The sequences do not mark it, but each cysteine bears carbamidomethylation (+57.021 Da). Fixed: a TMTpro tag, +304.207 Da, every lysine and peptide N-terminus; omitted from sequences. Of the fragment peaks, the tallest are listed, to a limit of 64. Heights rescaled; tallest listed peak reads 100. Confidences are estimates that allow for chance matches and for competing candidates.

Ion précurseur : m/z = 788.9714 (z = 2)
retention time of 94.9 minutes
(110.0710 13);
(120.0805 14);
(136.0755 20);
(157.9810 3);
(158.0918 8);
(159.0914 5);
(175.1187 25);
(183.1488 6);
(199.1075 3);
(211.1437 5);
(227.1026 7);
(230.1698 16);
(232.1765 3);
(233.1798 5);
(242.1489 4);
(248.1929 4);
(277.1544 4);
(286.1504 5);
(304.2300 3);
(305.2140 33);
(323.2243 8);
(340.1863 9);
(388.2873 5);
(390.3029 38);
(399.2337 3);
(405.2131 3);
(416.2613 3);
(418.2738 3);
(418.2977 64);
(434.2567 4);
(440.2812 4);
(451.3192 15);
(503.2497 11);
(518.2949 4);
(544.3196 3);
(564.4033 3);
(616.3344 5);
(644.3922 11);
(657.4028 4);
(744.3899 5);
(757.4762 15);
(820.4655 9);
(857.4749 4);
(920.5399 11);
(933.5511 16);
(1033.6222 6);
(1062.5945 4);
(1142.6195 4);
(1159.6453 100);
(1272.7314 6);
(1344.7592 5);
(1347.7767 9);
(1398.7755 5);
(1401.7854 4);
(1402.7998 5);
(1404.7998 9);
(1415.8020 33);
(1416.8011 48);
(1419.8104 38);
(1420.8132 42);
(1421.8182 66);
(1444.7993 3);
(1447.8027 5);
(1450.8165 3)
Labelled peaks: {"y1+ +R": 175.1187, "y3+ +LQ": 416.2613, "y4+ +Q": 544.3196, "y5+ +I": 657.4028, "y6+ +Y": 820.4655, "y7+ +I": 933.5511, "y8+ +E": 1062.5945, "y9+ +P": 1159.6453, "b1+ +L": 418.2977, "b3+ +PE": 644.3922, "b4+ +I": 757.4762, "b5+ +Y": 920.5399, "b6+ +I": 1033.6222, "y1-NH3+": 158.0918, "y2-NH3+": 286.1504, "y3-NH3+": 399.2337, "y9-NH3+": 1142.6195, "a1+": 390.3029, "int PE-CO": 199.1075, "int PE": 227.1026, "int IQ": 242.1489, "int IY": 277.1544, "int PEI": 340.1863, "int YIQ": 405.2131, "int PEIY": 503.2497, "int IYIQ": 518.2949, "int PEIYI": 616.3344, "int PEIYIQ": 744.3899, "immonium Y": 136.0755, "tag ion": 305.2140}
Top candidate: LPEIYIQLQR
ID confidence: 0.99
Not ruled out: none
PTMs: only the fixed ones
Elemental formula: C67[13C]7H122N16[15N]2O19
Error: -1.7 ppm
Cleavages seen: 8 of 9
From protein: EH domain-containing protein 4 (EHD4, Q9H223)
Position in protein: 338-347

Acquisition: The sample under study is from Homo sapiens. Protease for the digest: trypsin. Fragmentation was carried out by HCD, with Orbitrap Exploris 480 as the instrument.